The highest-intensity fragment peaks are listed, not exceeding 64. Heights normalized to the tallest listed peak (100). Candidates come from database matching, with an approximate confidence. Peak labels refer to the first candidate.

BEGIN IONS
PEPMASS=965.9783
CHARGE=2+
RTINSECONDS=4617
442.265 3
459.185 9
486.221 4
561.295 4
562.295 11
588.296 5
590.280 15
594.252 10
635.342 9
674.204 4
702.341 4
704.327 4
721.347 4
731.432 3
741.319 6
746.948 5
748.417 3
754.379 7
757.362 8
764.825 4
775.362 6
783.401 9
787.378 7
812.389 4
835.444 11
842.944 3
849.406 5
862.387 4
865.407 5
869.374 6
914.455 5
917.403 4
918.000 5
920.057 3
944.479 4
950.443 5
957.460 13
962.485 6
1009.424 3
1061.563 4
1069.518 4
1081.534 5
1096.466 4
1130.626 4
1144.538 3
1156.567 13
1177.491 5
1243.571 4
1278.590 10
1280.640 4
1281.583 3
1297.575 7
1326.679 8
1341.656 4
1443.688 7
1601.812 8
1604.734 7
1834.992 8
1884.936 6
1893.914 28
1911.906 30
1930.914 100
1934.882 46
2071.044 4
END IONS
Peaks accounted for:
mz,ion
594.252,y5
1443.688,y12
869.374,y7
962.485,b9
741.319,y6
1081.534,y9
950.443,y8-H2O
849.406,b8
865.407,y15 2+
721.347,b7
944.479,b9-H2O
1061.563,b10
1280.640,y11
704.327,b7-NH3
Best match: VTQSAYAQIVQFGM(+15.99)NEK picked at isotope +1
Assignment confidence: 0.90
Next best: none
Modifications: oxidation on M14
Chemical formula: C84H132N22O28S
Calculated mass: 1928.9302 Da
Measured neutral mass: 1929.942 Da (M+1 peak)

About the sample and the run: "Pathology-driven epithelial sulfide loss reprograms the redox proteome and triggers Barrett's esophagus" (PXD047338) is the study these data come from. The sample was taken from Homo sapiens. Protein digestion was performed with trypsin. Source instrument: timsTOF Pro 2.